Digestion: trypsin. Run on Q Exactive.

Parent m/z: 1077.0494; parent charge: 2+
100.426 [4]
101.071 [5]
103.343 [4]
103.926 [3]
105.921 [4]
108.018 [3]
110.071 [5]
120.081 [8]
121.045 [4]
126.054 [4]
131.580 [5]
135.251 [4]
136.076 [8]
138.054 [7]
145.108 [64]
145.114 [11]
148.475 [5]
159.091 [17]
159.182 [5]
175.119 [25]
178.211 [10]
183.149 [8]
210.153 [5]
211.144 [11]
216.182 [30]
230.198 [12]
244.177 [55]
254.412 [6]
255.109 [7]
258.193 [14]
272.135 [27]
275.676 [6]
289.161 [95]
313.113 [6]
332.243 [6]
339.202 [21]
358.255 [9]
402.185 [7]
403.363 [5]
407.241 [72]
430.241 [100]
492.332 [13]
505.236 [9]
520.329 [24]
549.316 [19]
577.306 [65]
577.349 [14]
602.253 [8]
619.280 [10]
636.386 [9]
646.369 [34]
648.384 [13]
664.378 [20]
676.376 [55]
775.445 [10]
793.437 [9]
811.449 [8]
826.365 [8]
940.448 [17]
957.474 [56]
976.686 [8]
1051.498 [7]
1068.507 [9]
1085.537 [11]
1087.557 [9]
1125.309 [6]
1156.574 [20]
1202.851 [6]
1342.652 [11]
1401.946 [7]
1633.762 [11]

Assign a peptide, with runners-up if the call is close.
{"(+144.10)-VYIGSFWAQPLQNTDNR": "very strong, 99%"}

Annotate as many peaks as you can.
101.07 is imm Q | 120.08 is imm F | 136.08 is imm Y | 145.11 is cleaved tag | 159.09 is imm W | 175.12 is y1 | 183.15 is internal PL-CO | 211.14 is internal PL | 216.18 is a1 | 244.18 is b1 | 272.14 is y2-NH3 | 289.16 is y2 | 339.20 is internal QPL | 407.24 is b2 | 492.33 is a3 | 505.24 is y4 | 520.33 is b3 | 577.35 is b4 | 602.25 is y5-NH3 | 619.28 is y5 | 636.39 is a5 | 646.37 is b5-H2O | 664.38 is b5 | 793.44 is b6-H2O | 811.45 is b6 | 940.45 is y8-NH3 | 957.47 is y8 | 1068.51 is y9-NH3 | 1085.54 is y9 | 1156.57 is y10 | 1342.65 is y11 | 1633.76 is y14

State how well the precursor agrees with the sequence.
The m/z should be 1077.0484 in theory, so the error is +0.9 ppm.